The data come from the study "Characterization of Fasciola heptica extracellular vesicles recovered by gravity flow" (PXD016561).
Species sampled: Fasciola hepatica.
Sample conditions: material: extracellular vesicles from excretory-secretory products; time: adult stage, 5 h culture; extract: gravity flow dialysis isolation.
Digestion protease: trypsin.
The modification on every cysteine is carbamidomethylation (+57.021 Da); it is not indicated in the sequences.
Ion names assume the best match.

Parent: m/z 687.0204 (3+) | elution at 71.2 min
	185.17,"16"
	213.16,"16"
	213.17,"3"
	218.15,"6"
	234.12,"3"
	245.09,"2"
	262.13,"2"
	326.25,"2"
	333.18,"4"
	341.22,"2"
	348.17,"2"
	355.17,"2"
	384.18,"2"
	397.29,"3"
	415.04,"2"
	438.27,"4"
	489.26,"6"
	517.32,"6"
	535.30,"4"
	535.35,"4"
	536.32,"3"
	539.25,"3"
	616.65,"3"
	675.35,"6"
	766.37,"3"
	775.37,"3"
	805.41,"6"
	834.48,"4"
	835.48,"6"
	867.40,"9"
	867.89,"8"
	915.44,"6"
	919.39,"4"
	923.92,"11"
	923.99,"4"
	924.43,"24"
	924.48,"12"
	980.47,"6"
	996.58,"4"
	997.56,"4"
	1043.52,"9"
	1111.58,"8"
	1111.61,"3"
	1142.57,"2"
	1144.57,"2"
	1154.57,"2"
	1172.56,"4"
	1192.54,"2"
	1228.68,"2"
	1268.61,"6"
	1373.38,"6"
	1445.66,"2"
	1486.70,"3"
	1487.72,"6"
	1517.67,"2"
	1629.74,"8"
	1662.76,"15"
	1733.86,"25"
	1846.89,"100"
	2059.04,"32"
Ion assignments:
y2 +AK	218.15
y3 +D	333.18
y5 +GV	489.26
y6 +W	675.35
y15	1662.76
y16(2+) +A	867.40
y17 +L	1846.89
b2 +VI	213.16
b3 +L	326.25
b4 +A	397.29
b9	996.58
y14-17(2+)	766.37
y17-17(2+)	915.44
b15-18(2+)	805.41
a2	185.17
parent	2059.04
Leading candidate: VILANTRVEGSDEWGVDAK
Confidence: high
Modified residues: none
Chemical formula: C89H143N25O31
Monoisotopic mass: 2058.0382 Da
Error: +0.6 ppm
Explained intensity: 50%
Bonds covered: 8 of 18
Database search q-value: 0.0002
Source protein: Uncharacterized protein (D915_007343, A0A2H1C3K8)
Location: 91-109
Precursor neutral mass: 2058.039 Da
Residues whose order the peaks leave open: V1-I2, N5-E9, G10-E13, G15-V16, A18-K19